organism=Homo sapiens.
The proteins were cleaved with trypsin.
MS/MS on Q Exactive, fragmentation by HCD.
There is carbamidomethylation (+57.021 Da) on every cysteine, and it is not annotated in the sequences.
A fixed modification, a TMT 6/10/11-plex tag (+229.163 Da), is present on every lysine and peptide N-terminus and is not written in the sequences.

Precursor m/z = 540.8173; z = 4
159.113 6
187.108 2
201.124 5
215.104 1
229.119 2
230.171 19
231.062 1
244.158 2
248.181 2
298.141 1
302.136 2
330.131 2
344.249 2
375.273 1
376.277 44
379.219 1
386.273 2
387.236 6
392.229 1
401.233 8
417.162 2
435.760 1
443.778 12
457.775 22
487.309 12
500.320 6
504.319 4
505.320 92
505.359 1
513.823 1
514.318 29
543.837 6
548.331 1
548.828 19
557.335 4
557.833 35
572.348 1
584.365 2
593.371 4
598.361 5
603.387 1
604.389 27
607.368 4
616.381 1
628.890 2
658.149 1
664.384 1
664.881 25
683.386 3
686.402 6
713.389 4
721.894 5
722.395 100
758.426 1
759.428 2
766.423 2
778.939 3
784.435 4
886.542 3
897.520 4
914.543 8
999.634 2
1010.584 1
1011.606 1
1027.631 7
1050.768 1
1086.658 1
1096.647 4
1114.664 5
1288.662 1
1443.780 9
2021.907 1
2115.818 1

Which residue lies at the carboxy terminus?
It is lysine (K).

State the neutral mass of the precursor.
It is 2159.240 Da, since (m/z − 1.00728) × 4 gives that value.

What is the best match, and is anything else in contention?
RWQTLLSVDDLVEK [0.99]

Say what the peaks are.
159.113 is internal SV-CO, 187.108 is internal SV, 201.124 is internal LS, 215.104 is internal VD, 229.119 is internal DL, 230.171 is whole tag, 231.062 is internal DD, 244.158 is y(2)-H2O++, 302.136 is internal SVD, 330.131 is internal VDD, 376.277 is y(1), 386.273 is b(1), 392.229 is b(4)-H2O++, 401.233 is b(4)++, 417.162 is internal SVDD, 457.775 is b(5)++, 487.309 is y(2)-H2O, 505.320 is y(2), 514.318 is b(6)++, 548.828 is b(7)-H2O++, 557.833 is b(7)++, 572.348 is b(2), 598.361 is b(8)-H2O++, 604.389 is y(3), 607.368 is b(8)++, 664.881 is b(9)++, 683.386 is b(3)-NH3, 713.389 is b(10)-H2O++, 722.395 is b(10)++, 778.939 is b(11)++, 784.435 is b(4)-NH3, 897.520 is b(5)-NH3, 914.543 is b(5), 999.634 is a(6), 1027.631 is b(6), 1086.658 is a(7), 1096.647 is b(7)-H2O, 1114.664 is b(7), 1443.780 is b(10)

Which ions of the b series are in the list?
b1, b2, b4, b5, b6, b7, b8, b9, b10 and b11.

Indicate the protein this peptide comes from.
N-acetylglucosamine-6-sulfatase (GNS, P15586), residues 292 to 305.

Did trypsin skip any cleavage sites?
1 altogether: after R1.

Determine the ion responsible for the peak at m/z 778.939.
mz=778.939; ion=b(11)++; description=the first 11 residues (RWQTLLSVDDL), charge 2+